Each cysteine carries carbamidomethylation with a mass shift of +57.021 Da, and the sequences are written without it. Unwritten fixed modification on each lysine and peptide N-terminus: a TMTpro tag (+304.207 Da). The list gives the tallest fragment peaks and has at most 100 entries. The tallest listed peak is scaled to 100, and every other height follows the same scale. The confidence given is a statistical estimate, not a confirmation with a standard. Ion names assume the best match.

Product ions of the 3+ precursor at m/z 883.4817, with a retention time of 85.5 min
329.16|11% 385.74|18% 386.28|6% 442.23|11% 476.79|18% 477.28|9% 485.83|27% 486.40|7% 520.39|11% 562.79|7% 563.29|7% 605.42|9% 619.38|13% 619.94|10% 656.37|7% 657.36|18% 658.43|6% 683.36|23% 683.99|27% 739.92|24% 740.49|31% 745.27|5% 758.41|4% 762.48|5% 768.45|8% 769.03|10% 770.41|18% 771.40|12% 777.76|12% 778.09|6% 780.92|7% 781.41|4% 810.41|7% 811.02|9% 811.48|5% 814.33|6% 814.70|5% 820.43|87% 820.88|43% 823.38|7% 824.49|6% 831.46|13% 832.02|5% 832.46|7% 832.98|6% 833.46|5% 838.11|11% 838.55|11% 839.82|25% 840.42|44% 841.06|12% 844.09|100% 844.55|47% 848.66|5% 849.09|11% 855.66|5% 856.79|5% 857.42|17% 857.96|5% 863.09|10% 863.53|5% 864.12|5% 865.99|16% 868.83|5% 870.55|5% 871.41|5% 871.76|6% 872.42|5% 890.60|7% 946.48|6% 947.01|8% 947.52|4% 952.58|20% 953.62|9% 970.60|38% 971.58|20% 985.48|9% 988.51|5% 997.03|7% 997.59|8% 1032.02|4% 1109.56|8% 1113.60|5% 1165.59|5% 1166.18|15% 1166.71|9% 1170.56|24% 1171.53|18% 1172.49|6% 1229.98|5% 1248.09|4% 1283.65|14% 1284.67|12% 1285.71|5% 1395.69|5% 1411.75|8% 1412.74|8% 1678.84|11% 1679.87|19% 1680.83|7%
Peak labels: 656.37: y6, 870.55: y8 +LT, 985.48: y9 +D, 1170.56: y11 +GQ, 1283.65: y12 +L, 1411.75: y13 +Q, 1678.84: y16 +PGI, 840.42: y16²⁺, 520.39: b3 +TGG, 657.36: b4 +H, 770.41: b5 +L, 385.74: b5²⁺, 442.23: b6²⁺ +L, 970.60: b7 +S, 485.83: b7²⁺, 562.79: b9²⁺ +PG, 619.38: b10²⁺ +I, 683.36: b11²⁺ +Q, 768.45: b13²⁺ +LG, 947.01: b16²⁺ +QDL, 1165.59: b20²⁺, 777.76: b20³⁺, 820.43: b21³⁺ +Q, 844.09: b22³⁺ +A, 952.58: b7-H2O, 329.16: b4²⁺ or y6²⁺, 739.92: b12²⁺ or b19³⁺, 658.43: b4 iso1, 953.62: b7-H2O iso1, 971.58: b7 iso1, 1171.53: y11 iso1, 1284.67: y12 iso1, 1412.74: y13 iso1
Rank 1: TGGHLLSPGIQLGQDLTSHLQAT
Conf.: 0.99
Modifications: only the fixed ones; Elemental formula: C109[13C]7H191N31[15N]2O37; Theoretical neutral mass: 2647.4254 Da; Mass error: -0.8 ppm; Matched intensity: 51%; Backbone bonds with an ion: 17 of 22; Protein: TolB protein (KY5_0227c, A0A291Q171); Residues: 823-845; Neutral mass: 2647.423 Da; Specificity: one end was not made by the enzyme

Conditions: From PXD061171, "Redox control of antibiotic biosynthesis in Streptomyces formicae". The sample was obtained from Streptomyces formicae. Conditions of this sample: material: whole-cell biomass; medium: SFM agar; time: 5 days growth. Enzyme used for proteolysis: trypsin. Spectra from Orbitrap Eclipse, fragmentation method CID. Expect fragment mass errors of up to 0.5 m/z.